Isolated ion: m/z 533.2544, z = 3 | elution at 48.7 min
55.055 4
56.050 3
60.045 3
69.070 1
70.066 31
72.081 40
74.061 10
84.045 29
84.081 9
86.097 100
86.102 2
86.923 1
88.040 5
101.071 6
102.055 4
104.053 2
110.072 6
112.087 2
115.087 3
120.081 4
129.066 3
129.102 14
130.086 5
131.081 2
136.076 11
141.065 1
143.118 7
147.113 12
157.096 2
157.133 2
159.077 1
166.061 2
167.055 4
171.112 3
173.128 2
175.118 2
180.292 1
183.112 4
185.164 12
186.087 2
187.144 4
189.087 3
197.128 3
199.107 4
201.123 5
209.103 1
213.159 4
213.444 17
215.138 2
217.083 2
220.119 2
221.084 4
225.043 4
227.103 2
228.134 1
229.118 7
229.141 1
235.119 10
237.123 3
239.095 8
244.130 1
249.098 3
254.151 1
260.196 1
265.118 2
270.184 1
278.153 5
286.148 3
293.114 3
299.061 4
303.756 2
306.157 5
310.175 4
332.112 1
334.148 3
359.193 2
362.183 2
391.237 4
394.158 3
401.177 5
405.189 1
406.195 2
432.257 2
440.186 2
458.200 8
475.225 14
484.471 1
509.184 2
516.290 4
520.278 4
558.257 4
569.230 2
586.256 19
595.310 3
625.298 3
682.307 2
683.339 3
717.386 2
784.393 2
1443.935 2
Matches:
* REDGQLDTYELMK | 99%
Modifications: none
Elemental formula: C67H108N18O25S
Mass error: -2.5 ppm
Share of listed intensity explained: 47%
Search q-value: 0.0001
Protein's organism: Fructobacillus tropaeoli
Neutral mass: 1596.741 Da
Residues whose order the peaks leave open: R1-E2, L6-D7
Annotation: 74.061 y1++; 84.045 imm(E-H2O); 84.081 imm(K-NH3); 86.097 imm(L/I); 88.040 imm(D); 101.071 imm(Q); 102.055 imm(E); 104.053 imm(M); 112.087 imm(R-NH3); 129.102 y1-H2O+; 130.086 y1-NH3+; 136.076 imm(Y); 147.113 y1+; 278.153 y2+; 286.148 b2+; 391.237 y3+; 394.158 internal TYE; 401.177 b3+; 406.195 internal YEL; 440.186 b4-H2O+; 458.200 b4+; 509.184 internal DTYE; 520.278 y4+; 569.230 b5-NH3+; 586.256 b5+; 682.307 b6-NH3+; 683.339 y5+; 784.393 y6+

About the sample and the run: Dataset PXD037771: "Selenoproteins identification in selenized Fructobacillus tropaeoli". Derived from Fructobacillus tropaeoli. Proteolysis: trypsin. Spectra from Q Exactive HF, fragmentation method HCD.